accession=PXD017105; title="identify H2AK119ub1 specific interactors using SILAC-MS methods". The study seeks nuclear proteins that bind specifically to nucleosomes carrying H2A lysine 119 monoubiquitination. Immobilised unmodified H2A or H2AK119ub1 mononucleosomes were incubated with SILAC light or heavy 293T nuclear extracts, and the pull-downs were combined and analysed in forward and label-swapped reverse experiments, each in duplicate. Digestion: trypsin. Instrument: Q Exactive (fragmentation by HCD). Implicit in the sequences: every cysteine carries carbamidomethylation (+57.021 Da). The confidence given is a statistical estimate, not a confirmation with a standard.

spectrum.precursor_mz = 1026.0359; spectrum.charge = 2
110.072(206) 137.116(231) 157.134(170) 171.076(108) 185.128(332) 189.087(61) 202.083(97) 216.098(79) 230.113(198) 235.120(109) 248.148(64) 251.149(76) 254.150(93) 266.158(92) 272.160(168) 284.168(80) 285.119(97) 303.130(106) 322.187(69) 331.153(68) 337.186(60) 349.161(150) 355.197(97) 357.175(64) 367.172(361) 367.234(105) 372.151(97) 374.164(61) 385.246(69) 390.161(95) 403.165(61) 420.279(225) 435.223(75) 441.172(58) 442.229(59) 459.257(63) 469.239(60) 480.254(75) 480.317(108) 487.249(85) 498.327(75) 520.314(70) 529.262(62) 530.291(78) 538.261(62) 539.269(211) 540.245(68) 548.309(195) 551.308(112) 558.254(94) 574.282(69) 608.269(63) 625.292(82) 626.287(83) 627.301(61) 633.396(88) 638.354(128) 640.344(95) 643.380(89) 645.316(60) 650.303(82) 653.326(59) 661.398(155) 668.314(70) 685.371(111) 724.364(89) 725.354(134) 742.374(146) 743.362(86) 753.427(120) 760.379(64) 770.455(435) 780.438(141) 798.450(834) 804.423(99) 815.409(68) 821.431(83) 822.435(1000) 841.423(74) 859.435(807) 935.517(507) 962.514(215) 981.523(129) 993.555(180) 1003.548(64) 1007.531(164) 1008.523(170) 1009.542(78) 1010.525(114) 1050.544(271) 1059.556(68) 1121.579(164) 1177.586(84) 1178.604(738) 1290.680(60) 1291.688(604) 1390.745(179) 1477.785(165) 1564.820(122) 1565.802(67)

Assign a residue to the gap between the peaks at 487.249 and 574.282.
The spacing of 87.033 matches serine (S), whose residue mass is 87.032.

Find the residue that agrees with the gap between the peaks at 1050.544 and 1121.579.
A difference of 71.035 is observed; it matches alanine (A), residue mass 71.037.

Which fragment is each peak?
y1-H2O+ 137.116, a2+ 157.134, b2+ 185.128, b3-H2O+ 254.150, y2-H2O+ 266.158, b3+ 272.160, y2+ 284.168, int. STN-H2O 285.119, int. STN 303.130, b4-H2O+ 355.197, int. LGAD 357.175, int. ASTN 374.164, int. STNS 390.161, int. PSSM 403.165, y3+ 420.279, a5+ 459.257, b5-H2O+ 469.239, b5+ 487.249, int. PSSMK[Label:13C(6)15N(2)] 539.269, b6+ 574.282, y5+ 638.354, int. PSSMK[Label:13C(6)15N(2)]E 668.314, b8-H2O+ 742.374, b8-NH3+ 743.362, b8+ 760.379, y7-H2O+ 804.423, y7+ 822.435, y8+ 935.517, y9+ 1050.544, y10+ 1121.579, y11+ 1178.604, y12+ 1291.688, y13+ 1390.745, y14+ 1477.785, y15+ 1564.820

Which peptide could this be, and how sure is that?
{"LASTNSSVLGADLPSSMK[Label:13C(6)15N(2)]EK[Label:13C(6)15N(2)]": "99%"}

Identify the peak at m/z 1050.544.
Assignment for m/z 1050.544: y9+, i.e. the last 9 residues (DLPSSMKEK), charge 1+.

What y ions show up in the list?
y2, y3, y5, y7, y8, y9, y10, y11, y12, y13, y14 and y15.

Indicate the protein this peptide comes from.
Treacle protein (TCOF1, Q13428), residues 105 to 124.